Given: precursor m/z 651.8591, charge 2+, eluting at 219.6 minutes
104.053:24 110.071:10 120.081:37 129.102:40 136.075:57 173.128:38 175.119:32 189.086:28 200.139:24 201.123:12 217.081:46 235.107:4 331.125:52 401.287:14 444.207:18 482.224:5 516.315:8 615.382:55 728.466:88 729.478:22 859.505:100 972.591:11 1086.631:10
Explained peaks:
  104.053 Imm-M
  175.119 y(1)
  189.086 a(2)
  217.081 b(2)
  331.125 b(3)
  401.287 y(3)
  444.207 b(4)
  516.315 y(4)
  615.382 y(5)
  728.466 y(6)
  859.505 y(7)
  972.591 y(8)
  1086.631 y(9)
Rank 1: SENLMIVDLLR
Certainty: 99%
Formula: C56H99N15O18S
Mass error: +1.8 ppm
Matched intensity: 66%
Bonds covered: 8 of 10
Protein: aminodeoxychorismate synthase (pabB, Q88KG1)
Protein positions: 293-303

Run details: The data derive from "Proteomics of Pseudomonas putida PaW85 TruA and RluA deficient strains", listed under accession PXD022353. Species: Pseudomonas putida KT2440. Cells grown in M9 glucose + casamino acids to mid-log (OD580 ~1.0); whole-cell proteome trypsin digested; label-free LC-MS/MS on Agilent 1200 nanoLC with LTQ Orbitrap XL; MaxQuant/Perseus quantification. Sample details: strain: PaW85 (KT2440 isogenic); material: whole cells; genotype: truA deletion; medium: M9 glucose + casamino acids; time: mid-log phase. Proteins were digested with trypsin. Instrument used: LTQ Orbitrap XL.